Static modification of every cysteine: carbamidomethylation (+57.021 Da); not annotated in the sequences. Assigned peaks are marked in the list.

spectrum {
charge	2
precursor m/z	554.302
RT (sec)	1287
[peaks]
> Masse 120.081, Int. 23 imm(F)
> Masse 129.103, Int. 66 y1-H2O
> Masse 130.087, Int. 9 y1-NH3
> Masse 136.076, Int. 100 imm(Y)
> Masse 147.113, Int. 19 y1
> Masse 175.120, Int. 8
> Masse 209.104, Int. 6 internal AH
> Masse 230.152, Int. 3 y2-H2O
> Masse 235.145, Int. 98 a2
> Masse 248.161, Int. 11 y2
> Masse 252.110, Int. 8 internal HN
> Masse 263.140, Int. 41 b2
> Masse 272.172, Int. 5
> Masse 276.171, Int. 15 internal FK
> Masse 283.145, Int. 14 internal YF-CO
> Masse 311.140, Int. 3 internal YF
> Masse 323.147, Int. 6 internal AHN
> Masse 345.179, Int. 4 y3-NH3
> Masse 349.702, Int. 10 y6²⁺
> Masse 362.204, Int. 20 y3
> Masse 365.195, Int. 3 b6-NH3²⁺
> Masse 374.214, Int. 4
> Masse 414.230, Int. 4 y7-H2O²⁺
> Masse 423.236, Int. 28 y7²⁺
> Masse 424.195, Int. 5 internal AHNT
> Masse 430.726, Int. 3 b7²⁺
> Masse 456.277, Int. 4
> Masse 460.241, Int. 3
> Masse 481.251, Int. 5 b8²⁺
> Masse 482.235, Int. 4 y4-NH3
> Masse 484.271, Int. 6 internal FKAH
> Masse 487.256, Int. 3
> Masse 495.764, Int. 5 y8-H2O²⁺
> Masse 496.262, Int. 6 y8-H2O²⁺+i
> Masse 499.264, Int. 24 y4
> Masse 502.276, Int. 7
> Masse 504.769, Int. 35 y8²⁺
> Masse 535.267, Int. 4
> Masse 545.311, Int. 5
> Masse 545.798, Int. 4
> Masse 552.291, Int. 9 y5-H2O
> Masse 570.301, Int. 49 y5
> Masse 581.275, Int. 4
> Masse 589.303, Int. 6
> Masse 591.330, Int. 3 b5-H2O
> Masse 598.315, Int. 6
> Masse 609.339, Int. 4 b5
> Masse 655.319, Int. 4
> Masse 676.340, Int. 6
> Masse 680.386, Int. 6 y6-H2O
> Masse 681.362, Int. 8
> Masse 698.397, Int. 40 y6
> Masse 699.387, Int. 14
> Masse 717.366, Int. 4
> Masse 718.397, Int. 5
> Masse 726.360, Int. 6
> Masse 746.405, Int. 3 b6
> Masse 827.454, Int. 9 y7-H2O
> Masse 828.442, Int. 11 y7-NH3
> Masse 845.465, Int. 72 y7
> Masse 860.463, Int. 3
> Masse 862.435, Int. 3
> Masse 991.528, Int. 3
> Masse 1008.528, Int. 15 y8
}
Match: VYFKAHNTK [99%]
Mods: none
Elemental formula: C52H78N14O13
Bonds covered: 8 of 8
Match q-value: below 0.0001
Neutral mass: 1106.589 Da
Order taken from the database: none

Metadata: Sample species: Bombyx mori. Sample details: material: whole animal; time: pupa, day 3 post-pupation; stage: pupa. The peptides result from digestion with trypsin. Spectra were recorded on Orbitrap Exploris 480 using HCD fragmentation.